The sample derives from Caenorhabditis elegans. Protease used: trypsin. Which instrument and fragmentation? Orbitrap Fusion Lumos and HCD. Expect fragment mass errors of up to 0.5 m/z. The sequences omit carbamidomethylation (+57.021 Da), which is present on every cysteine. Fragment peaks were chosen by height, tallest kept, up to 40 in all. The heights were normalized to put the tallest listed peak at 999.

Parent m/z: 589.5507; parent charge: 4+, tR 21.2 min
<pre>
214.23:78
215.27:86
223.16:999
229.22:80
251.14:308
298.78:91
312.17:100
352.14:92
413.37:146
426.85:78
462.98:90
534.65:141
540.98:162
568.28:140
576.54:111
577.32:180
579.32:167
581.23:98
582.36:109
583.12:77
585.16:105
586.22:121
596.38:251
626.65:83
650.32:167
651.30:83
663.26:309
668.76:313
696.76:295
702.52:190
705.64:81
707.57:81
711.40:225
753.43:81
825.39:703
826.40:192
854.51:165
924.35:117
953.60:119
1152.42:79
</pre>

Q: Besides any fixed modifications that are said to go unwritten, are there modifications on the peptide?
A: None to report.

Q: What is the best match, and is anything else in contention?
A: {"SYTPVREISAVNNVNDGNLHR": "99%"}

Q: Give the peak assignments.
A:
223.16 a2
825.39 y7
668.76 y18 3+
251.14 b2
596.38 y5
711.40 y6
702.52 y19 3+
650.32 b12-H2O 2+
579.32 y5-NH3
413.37 y7 2+
924.35 y8
585.16 precursor-H2O 4+
312.17 y2
352.14 b3
298.78 y5 2+
462.98 y8 2+
626.65 y11 2+
705.64 y13 2+
707.57 b13-H2O 2+
1152.42 y10

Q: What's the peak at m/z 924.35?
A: Peak at m/z 924.35, assigned y8: the last 8 residues (VNDGNLHR), charge 1+.

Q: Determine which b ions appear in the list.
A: b2 and b3.

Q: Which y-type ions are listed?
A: y2, y5, y6, y7, y8, y10, y11, y13, y18 and y19.